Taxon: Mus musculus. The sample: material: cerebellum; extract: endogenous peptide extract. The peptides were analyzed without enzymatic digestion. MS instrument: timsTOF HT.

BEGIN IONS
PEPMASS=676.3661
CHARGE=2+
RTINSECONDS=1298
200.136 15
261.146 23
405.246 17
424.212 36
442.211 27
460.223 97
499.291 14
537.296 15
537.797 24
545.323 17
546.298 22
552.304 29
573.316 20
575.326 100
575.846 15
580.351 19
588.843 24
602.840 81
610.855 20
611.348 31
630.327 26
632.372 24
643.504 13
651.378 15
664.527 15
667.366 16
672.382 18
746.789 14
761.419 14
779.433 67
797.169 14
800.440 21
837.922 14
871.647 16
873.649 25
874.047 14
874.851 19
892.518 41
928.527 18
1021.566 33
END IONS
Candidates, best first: {"MAKEIGAVKYLE": "very high"}
Precursor mass error: -3.0 ppm; Intensity explained: 69%; Bonds covered: 11 of 11
Annotation: 261.146 -> y2+, 424.212 -> y3+, 442.211 -> b4-H2O+, 460.223 -> b4+, 537.296 -> b10-H2O++, 537.797 -> b10-NH3++, 546.298 -> b10++, 552.304 -> y4+, 573.316 -> b5+, 575.326 -> y10++, 602.840 -> b11++, 610.855 -> y11++, 630.327 -> b6+, 651.378 -> y5+, 667.366 -> p-H2O++, 761.419 -> y7-H2O+, 779.433 -> y7+, 800.440 -> b8+, 892.518 -> y8+, 928.527 -> b9+, 1021.566 -> y9+